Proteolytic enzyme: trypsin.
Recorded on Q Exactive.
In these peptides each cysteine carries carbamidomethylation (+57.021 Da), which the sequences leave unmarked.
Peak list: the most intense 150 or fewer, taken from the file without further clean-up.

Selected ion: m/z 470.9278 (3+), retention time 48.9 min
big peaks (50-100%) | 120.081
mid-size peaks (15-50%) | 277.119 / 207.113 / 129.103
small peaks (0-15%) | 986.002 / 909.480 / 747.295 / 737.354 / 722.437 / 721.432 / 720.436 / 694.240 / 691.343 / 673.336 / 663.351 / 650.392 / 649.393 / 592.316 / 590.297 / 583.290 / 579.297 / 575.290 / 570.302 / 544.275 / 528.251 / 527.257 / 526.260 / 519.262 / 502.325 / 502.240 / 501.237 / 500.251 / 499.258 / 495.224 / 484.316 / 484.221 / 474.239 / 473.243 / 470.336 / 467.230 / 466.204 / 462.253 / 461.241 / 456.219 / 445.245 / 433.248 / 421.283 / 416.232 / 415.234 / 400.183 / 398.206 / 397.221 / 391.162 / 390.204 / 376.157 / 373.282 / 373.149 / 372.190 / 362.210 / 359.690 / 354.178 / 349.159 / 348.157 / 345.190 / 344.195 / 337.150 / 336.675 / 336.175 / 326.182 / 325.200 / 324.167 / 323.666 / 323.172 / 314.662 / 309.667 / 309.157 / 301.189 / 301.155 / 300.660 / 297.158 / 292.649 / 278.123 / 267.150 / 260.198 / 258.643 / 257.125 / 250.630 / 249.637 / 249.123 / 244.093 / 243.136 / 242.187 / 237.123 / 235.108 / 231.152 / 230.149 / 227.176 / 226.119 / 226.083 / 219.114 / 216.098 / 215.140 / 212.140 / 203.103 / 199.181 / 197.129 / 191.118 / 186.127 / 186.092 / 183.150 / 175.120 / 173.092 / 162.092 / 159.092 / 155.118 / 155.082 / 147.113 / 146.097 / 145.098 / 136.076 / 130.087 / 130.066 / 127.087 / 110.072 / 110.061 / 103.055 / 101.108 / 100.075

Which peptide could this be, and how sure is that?
1) ATKNEFAFEIIK, probability 0.99

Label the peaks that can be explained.
147.113 is y1, 260.198 is y2, 373.282 is y3, 502.325 is y4, 649.393 is y5, 325.200 is y5^2+, 720.436 is y6, 173.092 is b2, 301.189 is b3, 415.234 is b4, 544.275 is b5, 691.343 is b6, 129.103 is y1-H2O, 130.087 is y1-NH3, 242.187 is y2-H2O, 484.316 is y4-H2O, 155.082 is b2-H2O, 397.221 is b4-H2O, 398.206 is b4-NH3, 526.260 is b5-H2O, 673.336 is b6-H2O, 145.098 is a2, 663.351 is a6, 191.118 is internal FA-CO, 199.181 is internal II-CO, 212.140 is internal TK-H2O, 215.140 is internal EI-CO, 216.098 is internal NE-CO, 219.114 is internal FA, 226.083 is internal NE-H2O, 227.176 is internal II, 230.149 is internal TK, 243.136 is internal EI, 244.093 is internal NE, 249.123 is internal EF-CO, 277.119 is internal EF, 326.182 is internal TKN-H2O, 344.195 is internal TKN, 348.157 is internal EFA, 354.178 is internal KNE-H2O, 372.190 is internal KNE, 373.149 is internal NEF-H2O, 390.204 is internal FEI, 391.162 is internal NEF, 461.241 is internal AFEI, 495.224 is internal EFAF, 101.108 is imm(K), 120.081 is imm(F), 231.152 is internal TK isotope, 278.123 is internal EF isotope, 349.159 is internal EFA isotope, 650.392 is y5 isotope

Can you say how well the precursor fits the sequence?
Using the theoretical m/z of 470.9258, one obtains an error of +4.3 ppm.

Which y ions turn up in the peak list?
y1, y2, y3, y4, y5 and y6.

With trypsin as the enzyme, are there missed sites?
Missed sites: 1, after K3.